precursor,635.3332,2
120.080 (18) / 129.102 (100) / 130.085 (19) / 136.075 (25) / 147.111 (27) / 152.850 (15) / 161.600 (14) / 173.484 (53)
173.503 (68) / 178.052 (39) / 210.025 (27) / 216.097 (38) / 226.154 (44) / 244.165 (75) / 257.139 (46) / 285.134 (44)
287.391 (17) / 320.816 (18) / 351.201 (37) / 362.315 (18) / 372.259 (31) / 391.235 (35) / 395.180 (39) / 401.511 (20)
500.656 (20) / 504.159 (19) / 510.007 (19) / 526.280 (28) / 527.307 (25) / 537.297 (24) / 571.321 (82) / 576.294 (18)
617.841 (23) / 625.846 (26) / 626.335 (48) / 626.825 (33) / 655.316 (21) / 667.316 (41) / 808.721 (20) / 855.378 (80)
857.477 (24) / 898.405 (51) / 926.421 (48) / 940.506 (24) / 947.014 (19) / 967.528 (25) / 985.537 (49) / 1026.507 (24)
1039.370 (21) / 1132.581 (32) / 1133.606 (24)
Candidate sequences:
1. HFQLEQDKPK - 99%
Formula: C57H88N16O17
Bonds covered: 8 of 9
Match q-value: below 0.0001
Protein: Fatty acid synthase (Fasn, P19096)
Protein positions: 1509-1518
Protein's organism: Mus musculus
Observed mass: 1268.652 Da
Fragment assignments:
120.080,imm F
129.102,y1-H2O
130.085,y1-NH3
147.111,y1
226.154,y2-H2O
244.165,y2
257.139,a2
285.134,b2
372.259,y3
395.180,b3-H2O
526.280,b4
626.335,parent-H2O^2
626.825,parent-NH3^2
655.316,b5
857.477,y7
898.405,b7
967.528,y8-H2O
985.537,y8
1026.507,b8
1132.581,y9

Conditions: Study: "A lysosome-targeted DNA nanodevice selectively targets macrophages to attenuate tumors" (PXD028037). The sample under study is from Mus musculus. Proteins were subjected to digestion with trypsin. The mass spectrometer used was Orbitrap Fusion Lumos, with HCD as the fragmentation method.